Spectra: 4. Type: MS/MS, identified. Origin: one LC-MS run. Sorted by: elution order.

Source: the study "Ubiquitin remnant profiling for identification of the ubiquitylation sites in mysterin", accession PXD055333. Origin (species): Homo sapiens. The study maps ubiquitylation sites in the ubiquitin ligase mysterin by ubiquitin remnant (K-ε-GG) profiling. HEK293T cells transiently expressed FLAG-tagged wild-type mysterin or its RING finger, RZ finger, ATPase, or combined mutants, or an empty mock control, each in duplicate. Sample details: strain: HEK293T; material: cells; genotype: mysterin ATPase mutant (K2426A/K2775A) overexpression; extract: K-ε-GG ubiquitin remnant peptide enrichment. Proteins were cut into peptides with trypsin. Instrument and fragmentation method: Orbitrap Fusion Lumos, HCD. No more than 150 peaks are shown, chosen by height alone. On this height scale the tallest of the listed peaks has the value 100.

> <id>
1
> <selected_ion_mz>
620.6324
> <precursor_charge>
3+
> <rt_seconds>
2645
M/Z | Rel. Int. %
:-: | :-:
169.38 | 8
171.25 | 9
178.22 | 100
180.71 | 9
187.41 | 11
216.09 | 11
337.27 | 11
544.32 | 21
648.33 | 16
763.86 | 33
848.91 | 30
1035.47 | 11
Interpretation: YGIC[Carbamidomethyl]AHENK[GG]ELANAR
Probability: 90%
Other contenders: none close
Elemental formula: C77H122N26O26S
Precursor error: +0.5 ppm
Share of listed intensity explained: 37%
Assigned peaks: 544.32: y5 | 648.33: y10^2+ | 763.86: y12^2+ +C[Carbamidomethyl]A | 848.91: y14^2+ +GI

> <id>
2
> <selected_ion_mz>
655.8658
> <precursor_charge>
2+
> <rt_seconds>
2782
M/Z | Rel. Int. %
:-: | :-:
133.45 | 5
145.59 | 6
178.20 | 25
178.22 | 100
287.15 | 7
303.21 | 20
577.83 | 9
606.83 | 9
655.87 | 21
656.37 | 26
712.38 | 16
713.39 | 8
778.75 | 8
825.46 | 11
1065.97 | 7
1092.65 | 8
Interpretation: VGSK[GG]LFFDKR
Probability: 90%
Other contenders: none close
Elemental formula: C60H95N17O16
Precursor error: +2.1 ppm
Share of listed intensity explained: 36%
Assigned peaks: 303.21: y2 +KR | 712.38: y5 +FFD | 825.46: y6 +L | 577.83: y8^2+ +SK[GG] | 655.87: precursor^2+ | 656.37: precursor^2+ isotope

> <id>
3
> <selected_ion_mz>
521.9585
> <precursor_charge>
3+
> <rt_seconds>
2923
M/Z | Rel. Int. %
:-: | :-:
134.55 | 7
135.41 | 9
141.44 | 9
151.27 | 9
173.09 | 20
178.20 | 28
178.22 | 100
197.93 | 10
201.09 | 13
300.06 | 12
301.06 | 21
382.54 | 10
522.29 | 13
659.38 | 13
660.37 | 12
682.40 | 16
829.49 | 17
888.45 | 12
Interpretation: AEVANHLAVLEK[GG]R
Probability: 90%
Other contenders: none close
Elemental formula: C67H114N22O21
Precursor error: +0.5 ppm
Share of listed intensity explained: 28%
Assigned peaks: 659.38: y4 | 829.49: y6 +AV | 682.40: y11^2+ | 201.09: b2 +AE | 888.45: b9-17 | 173.09: a2

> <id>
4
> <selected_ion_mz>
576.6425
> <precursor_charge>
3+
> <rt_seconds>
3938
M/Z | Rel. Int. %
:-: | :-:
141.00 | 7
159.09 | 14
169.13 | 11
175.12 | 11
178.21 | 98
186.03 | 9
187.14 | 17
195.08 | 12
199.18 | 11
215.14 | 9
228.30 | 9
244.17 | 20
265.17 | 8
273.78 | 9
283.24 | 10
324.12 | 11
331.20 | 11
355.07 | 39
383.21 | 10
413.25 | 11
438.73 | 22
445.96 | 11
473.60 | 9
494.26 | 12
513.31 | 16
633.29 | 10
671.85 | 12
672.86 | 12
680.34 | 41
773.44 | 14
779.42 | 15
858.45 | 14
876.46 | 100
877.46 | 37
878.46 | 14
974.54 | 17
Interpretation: NPEVGLK[GG]PVWYSPK
Probability: 90%
Other contenders: none close
Elemental formula: C81H122N20O22
Precursor error: +0.8 ppm
Share of listed intensity explained: 46%
Assigned peaks: 244.17: y2 +PK | 331.20: y3 +S | 494.26: y4 +Y | 680.34: y5 +W | 876.46: y7 +PV | 438.73: y7^2+ | 858.45: y7-18 | 195.08: b2-17 | 324.12: b3-17 | 383.21: internal PVW | 159.09: imm(W) | 877.46: y7 isotope | 878.46: y7 2nd isotope